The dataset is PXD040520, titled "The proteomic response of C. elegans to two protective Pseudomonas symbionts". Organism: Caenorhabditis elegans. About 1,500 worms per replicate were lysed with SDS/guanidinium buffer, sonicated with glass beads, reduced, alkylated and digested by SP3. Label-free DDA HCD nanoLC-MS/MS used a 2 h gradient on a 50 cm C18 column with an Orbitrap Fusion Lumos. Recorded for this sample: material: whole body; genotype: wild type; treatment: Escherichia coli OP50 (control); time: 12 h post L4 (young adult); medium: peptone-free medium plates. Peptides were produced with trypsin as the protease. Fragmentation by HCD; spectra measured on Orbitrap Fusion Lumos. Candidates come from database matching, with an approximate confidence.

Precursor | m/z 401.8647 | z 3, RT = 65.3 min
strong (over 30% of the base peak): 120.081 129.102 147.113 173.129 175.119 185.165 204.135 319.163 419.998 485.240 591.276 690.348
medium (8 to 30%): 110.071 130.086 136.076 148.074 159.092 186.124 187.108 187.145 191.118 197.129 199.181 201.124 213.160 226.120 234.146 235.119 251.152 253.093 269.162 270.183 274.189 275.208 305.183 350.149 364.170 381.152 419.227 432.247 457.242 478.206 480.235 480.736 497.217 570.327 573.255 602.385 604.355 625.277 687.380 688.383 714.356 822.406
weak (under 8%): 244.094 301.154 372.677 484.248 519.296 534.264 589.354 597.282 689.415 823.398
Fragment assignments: 147.113 is y1 +K | 204.135 is y2 +G | 319.163 is y3 +D | 432.247 is y4 +I | 822.406 is y7 +DQF | 480.235 is y8++ +H | 497.217 is b4 | 625.277 is b5 +Q | 129.102 is y1-H2O | 130.086 is y1-NH3 | 186.124 is y2-H2O | 187.108 is y2-NH3 | 301.154 is y3-H2O | 690.348 is y6-NH3 | 597.282 is a5 | 350.149 is internal PHD | 381.152 is internal HDQ | 478.206 is internal PHDQ | 110.071 is imm(H) | 120.081 is imm(F) | 480.736 is y8++ isotope
Interpretation: FPHDQFIDGK (confidence 0.99)
Elemental formula: C56H78N14O16
Theoretical neutral mass: 1202.5720 Da
Mass error: +0.2 ppm
Matched intensity: 41%
Bond coverage: 8 of 9
Protein match: 10-formyltetrahydrofolate dehydrogenase (alh-3, G5ECV9)
Position in protein: 426-435
Measured neutral mass: 1202.572 Da